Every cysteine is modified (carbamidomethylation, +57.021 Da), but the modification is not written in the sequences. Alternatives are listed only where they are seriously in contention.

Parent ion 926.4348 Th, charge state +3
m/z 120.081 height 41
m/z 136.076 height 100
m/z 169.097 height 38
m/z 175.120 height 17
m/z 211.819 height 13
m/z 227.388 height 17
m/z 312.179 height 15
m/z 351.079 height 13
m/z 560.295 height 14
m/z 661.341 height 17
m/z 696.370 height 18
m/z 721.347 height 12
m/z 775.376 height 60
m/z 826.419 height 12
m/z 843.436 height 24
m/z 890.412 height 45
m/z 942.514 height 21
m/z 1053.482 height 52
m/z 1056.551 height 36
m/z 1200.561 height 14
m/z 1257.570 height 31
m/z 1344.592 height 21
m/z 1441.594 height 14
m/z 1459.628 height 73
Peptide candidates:
1. APVSVQNFVDYVNSGFYN[+0.9840]NTTFHR - 75%
2. APVSVQNFVDYVNSGFYNN[+0.9840]TTFHR - 25%
Localization is not certain.
Protein's organism: Escherichia coli
Measured neutral mass: 2776.283 Da
Marked peaks for the leading candidate:
| m/z | ion |
|---|---|
| 175.120 | y1 +R |
| 312.179 | y2 +H |
| 560.295 | y4 +TF |
| 661.341 | y5 +T |
| 775.376 | y6 +N |
| 890.412 | y7 +N[+0.9840] |
| 1053.482 | y8 +Y |
| 1200.561 | y9 +F |
| 1257.570 | y10 +G |
| 1344.592 | y11 +S |
| 169.097 | b2 +AP |
| 696.370 | b7 |
| 843.436 | b8 +F |
| 942.514 | b9 +V |
| 826.419 | b8-NH3 |
| 120.081 | immonium F |
| 136.076 | immonium Y |

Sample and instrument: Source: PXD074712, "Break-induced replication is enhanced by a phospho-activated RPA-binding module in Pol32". Species in the dataset: Escherichia coli and Saccharomyces cerevisiae. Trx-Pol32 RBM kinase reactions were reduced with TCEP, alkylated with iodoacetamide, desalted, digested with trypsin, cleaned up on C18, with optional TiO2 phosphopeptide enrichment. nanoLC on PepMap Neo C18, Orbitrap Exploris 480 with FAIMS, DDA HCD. The sample: material: recombinant Trx-Pol32 RBM (aa 248-264) fusion protein expressed in E. coli; treatment: in vitro kinase reaction with TAP-tagged Cka2. The digest was prepared with trypsin. Spectra from Orbitrap Exploris 480, fragmentation method HCD.